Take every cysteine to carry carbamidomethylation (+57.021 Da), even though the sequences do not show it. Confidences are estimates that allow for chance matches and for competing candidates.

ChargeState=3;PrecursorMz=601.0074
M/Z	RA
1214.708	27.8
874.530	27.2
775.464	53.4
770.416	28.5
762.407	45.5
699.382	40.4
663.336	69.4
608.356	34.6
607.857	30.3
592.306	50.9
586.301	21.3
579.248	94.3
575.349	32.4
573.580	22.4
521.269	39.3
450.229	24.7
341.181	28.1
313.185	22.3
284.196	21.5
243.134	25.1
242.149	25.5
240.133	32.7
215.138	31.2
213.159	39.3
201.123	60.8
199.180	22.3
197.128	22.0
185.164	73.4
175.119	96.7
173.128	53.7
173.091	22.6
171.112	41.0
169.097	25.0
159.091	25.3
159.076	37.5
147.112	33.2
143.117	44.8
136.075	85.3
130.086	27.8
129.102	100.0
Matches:
1. TGTVDIPDKVTVTIVSR - 0.90
PTMs: none | Bond coverage: 6 of 16 | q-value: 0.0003 | Neutral mass: 1800.000 Da | Order not shown by the fragments: T1-G2, T3-I6, P7-K9, T11-V12, T13-S16
Peak identities:
mz,ion
175.119,y1
575.349,y5
775.464,y7
874.530,y8
1214.708,y11
607.857,y11++
159.076,b2
341.181,b4-H2O
608.356,y11++ isotope

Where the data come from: The sample was sourced from Phaeocystis antarctica. The proteins underwent trypsin digestion. MS/MS acquired on Q Exactive.